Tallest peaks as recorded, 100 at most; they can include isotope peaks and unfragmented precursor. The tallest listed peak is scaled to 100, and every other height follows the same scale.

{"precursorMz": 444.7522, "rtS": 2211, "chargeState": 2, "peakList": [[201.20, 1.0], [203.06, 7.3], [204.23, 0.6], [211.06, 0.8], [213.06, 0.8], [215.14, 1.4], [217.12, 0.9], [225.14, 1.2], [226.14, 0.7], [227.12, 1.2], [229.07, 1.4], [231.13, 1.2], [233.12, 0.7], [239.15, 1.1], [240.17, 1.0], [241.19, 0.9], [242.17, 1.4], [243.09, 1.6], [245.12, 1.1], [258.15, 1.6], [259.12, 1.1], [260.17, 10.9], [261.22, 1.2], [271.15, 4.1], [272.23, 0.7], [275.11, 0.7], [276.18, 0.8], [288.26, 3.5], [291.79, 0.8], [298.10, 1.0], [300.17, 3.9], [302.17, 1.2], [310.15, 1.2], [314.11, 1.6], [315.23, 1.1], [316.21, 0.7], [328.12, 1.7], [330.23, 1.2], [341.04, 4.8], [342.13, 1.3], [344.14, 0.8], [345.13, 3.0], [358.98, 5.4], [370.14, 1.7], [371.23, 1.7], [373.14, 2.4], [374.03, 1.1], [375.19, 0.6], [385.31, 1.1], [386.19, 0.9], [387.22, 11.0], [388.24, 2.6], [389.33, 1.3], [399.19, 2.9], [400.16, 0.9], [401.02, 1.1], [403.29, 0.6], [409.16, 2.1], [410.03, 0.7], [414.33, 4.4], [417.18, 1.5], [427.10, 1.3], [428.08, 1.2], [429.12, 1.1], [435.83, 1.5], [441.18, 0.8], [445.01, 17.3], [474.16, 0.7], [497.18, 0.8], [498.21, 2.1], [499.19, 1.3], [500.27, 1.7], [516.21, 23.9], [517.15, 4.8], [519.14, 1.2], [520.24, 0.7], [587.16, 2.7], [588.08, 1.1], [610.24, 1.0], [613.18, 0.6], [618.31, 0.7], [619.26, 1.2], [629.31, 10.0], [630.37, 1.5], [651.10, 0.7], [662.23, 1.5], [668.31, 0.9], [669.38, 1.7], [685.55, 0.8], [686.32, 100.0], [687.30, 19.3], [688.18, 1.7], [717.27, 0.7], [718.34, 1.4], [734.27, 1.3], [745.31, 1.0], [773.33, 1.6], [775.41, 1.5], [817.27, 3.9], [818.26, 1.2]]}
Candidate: AMGLEVIR (confidence 99%)
Modifications: none
Formula: C38H69N11O11S
Precursor mass error: -0.0 ppm
Intensity explained: 63%
Cleavages seen: 6 of 7
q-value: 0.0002
Fragment annotation: y2 at 288.26; y3 at 387.22; y4 at 516.21; y5 at 629.31; y6 at 686.32; y7 at 817.27; y7^2 at 409.16; b2 at 203.06; b3 at 260.17; b4 at 373.14; y2-17 at 271.15; y4-18 at 498.21; a4 at 345.13; y3 iso1 at 388.24; y4 iso1 at 517.15; y5 iso1 at 630.37; y6 iso1 at 687.30; y7 iso1 at 818.26

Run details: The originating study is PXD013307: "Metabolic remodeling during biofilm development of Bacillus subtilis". The sample originates from Bacillus subtilis subsp. subtilis NCIB 3610 = ATCC 6051 = DSM 10. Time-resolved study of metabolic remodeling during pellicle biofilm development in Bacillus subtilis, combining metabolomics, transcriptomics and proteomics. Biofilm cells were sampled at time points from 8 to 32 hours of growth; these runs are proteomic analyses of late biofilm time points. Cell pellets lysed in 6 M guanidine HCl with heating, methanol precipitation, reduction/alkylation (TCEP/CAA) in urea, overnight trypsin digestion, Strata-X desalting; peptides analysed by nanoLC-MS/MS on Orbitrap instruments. Recorded for this sample: strain: NCIB 3610; material: pellicle biofilm cells; time: 28 h. Peptides were generated by digestion with trypsin. The experiment used HCD for fragmentation. Fragments were measured at unit resolution, so match them within 0.5 m/z.